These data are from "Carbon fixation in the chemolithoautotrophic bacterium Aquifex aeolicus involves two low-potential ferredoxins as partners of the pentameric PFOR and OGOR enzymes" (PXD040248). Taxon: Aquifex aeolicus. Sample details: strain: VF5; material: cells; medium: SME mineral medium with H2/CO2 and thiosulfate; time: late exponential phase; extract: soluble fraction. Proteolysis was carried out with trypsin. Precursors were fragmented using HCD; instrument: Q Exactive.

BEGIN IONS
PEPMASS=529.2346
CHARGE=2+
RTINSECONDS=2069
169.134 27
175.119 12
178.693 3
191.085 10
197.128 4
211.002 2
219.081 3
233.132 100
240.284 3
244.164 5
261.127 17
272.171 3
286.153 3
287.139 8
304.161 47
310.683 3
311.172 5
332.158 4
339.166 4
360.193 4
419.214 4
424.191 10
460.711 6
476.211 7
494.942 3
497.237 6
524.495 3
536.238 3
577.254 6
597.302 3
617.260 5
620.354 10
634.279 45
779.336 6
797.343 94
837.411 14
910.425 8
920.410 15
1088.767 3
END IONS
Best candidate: M(ox)IYGTGDER (0.99)
Mods: oxidation on M1 | Molecular formula: C43H68N12O17S | Explained intensity: 73% | Cleavages seen: 7 of 8 | Protein match: Phosphoenolpyruvate synthase (ppsA, O67899) | Protein positions: 269-277 | Taxon: Aquifex aeolicus
Explained peaks: y1 = 175.119, y2 = 304.161, y4 = 476.211, y5 = 577.254, y6 = 634.279, y7 = 797.343, y8 = 910.425, b2 = 261.127, b3 = 424.191, y2-H2O = 286.153, y2-NH3 = 287.139, y7-H2O = 779.336, b2-CH4SO = 197.128, b3-CH4SO = 360.193, a2 = 233.132, precursor-CH4SO++ = 497.237